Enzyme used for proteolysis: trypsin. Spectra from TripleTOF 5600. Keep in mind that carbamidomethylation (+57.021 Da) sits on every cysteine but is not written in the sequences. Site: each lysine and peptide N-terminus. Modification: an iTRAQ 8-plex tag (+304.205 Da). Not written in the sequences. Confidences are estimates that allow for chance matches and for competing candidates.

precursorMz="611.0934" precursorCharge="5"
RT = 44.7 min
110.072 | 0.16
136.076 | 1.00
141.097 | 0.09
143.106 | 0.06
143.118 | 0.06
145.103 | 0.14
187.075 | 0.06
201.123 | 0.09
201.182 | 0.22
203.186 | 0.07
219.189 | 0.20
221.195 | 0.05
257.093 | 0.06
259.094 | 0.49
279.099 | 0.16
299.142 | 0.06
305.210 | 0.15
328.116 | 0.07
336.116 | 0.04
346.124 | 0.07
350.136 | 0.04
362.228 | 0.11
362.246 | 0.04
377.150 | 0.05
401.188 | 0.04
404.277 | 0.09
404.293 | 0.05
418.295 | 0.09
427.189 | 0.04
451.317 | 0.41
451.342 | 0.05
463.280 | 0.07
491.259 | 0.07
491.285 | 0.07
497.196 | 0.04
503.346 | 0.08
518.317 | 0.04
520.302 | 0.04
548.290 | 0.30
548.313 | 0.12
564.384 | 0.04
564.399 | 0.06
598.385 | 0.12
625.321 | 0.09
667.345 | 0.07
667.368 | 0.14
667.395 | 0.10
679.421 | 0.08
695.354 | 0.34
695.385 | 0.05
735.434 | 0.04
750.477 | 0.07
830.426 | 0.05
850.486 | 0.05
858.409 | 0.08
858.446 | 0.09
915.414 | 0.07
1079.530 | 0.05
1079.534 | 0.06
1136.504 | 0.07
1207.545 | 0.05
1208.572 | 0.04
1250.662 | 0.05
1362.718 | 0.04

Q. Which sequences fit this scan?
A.
1) GEGFYYDAFYGDLGLNDDHFK | 99%

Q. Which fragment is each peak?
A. 451.32 [y(1)], 598.39 [y(2)], 735.43 [y(3)], 850.49 [y(4)], 1079.53 [y(6)], 625.32 [y(8)^2+], 1362.72 [y(9)], 362.23 [b(1)], 491.29 [b(2)], 548.29 [b(3)], 695.35 [b(4)], 858.45 [b(5)], 1136.50 [b(7)], 1207.55 [b(8)], 463.28 [a(2)], 520.30 [a(3)], 667.37 [a(4)], 830.43 [a(5)], 336.12 [internal YGD], 497.20 [internal EGFY], 110.07 [imm. H], 136.08 [imm. Y], 305.21 [tag ion]

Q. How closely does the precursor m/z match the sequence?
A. Calculated m/z: 611.0982; error: -7.9 ppm.

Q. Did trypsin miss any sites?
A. No.

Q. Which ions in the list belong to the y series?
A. y1, y2, y3, y4, y6, y8 and y9.